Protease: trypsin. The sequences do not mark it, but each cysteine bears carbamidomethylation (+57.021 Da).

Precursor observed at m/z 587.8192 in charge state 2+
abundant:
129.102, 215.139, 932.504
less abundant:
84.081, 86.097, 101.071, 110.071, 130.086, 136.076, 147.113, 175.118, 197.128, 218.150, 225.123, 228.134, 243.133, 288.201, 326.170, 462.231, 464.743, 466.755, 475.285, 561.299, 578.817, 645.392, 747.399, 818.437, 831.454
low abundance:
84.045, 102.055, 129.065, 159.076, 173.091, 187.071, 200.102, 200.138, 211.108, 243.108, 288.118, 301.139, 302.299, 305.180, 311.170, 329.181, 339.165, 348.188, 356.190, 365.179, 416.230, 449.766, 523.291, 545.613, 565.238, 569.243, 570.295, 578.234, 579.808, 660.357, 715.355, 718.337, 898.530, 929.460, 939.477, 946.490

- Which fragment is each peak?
  147.113 -> y1 +K | 218.150 -> y2 +A | 475.285 -> y4 +KE | 645.392 -> y6 +GL | 831.454 -> y8 +GE | 416.230 -> y8²⁺ | 932.504 -> y9 +T | 466.755 -> y9²⁺ | 523.291 -> y10²⁺ +I | 243.133 -> b2 +EI | 129.102 -> y1-H2O | 130.086 -> y1-NH3 | 200.138 -> y2-H2O | 329.181 -> y3-H2O | 225.123 -> b2-H2O | 326.170 -> b3-H2O | 939.477 -> b9-H2O | 102.055 -> a1 | 215.139 -> a2 | 578.817 -> prec-H2O²⁺ | 159.076 -> internal TG | 187.071 -> internal GE | 288.118 -> internal TGE | 84.045 -> Imm-E-H2O | 84.081 -> Imm-K-NH3 | 86.097 -> Imm-L/I

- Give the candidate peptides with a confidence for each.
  {"EITGEGLKEAK": "99%"}

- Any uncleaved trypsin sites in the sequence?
  Total missed: 1 (after K8).